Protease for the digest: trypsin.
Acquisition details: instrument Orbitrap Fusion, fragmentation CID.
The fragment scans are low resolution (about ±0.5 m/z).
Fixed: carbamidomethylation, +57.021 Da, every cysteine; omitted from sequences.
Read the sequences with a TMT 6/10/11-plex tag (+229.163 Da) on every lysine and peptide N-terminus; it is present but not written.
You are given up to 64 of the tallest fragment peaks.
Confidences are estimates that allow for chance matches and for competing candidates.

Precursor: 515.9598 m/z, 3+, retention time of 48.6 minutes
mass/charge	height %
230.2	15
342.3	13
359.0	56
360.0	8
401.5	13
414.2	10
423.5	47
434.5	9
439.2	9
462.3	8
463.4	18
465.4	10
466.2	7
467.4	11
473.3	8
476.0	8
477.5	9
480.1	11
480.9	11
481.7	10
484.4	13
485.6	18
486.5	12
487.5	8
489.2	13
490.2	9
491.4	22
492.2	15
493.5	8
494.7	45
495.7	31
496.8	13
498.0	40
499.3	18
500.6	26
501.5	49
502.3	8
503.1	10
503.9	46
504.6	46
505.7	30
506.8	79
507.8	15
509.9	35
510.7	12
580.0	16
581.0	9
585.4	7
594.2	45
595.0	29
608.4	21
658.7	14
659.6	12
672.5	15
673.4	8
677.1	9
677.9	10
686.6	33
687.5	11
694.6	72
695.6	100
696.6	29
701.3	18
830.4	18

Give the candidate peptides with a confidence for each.
1) TGPSEEKPSR, firm

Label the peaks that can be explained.
y3 or y4(2+) (359.0), y5(2+) (423.5), b7(2+) (594.2), parent-18(3+) (509.9), b9(2+) (686.6), y9(2+) (608.4), b5 (701.3), b6 (830.4), y8(2+) (580.0), b7-18(2+) (585.4)

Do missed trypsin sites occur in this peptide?
No.

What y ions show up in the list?
y5, y8 and y9.

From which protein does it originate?
RNA-binding protein 6 (RBM6, P78332), residues 447 to 456.